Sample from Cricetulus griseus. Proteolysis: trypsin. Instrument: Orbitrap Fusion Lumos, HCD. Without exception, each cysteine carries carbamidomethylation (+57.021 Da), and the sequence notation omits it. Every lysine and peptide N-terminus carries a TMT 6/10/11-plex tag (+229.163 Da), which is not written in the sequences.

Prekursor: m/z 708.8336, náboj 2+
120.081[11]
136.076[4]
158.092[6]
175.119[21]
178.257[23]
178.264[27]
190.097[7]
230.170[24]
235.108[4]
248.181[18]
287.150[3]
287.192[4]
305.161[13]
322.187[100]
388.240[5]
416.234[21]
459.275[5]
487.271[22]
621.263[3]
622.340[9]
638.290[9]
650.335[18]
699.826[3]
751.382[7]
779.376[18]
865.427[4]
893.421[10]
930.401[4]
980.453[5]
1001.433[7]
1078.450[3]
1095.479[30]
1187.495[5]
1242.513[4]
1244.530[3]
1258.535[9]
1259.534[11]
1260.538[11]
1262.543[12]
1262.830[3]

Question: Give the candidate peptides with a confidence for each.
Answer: GEAYENSDFR (99%)

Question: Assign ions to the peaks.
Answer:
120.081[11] imm. F
136.076[4] imm. Y
158.092[6] y1-17
175.119[21] y1
178.257[23] ?
178.264[27] ?
190.097[7] ?
230.170[24] intact tag
235.108[4] int. AY
248.181[18] ?
287.150[3] ?
287.192[4] b1
305.161[13] y2-17
322.187[100] y2
388.240[5] a2
416.234[21] b2
459.275[5] a3
487.271[22] b3
621.263[3] y5-17
622.340[9] a4
638.290[9] y5
650.335[18] b4
699.826[3] prec-18^2
751.382[7] a5
779.376[18] b5
865.427[4] a6
893.421[10] b6
930.401[4] y7
980.453[5] b7
1001.433[7] y8
1078.450[3] b8-17
1095.479[30] b8
1187.495[5] ?
1242.513[4] ?
1244.530[3] ?
1258.535[9] ?
1259.534[11] ?
1260.538[11] ?
1262.543[12] ?
1262.830[3] ?

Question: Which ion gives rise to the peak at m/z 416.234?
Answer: The m/z 416.234 peak is b2, meaning the first 2 residues (GE), charge 1+.

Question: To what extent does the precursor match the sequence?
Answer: The calculated m/z equals 708.8333; accordingly, the error equals +0.4 ppm.

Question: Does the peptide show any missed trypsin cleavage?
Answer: There are none.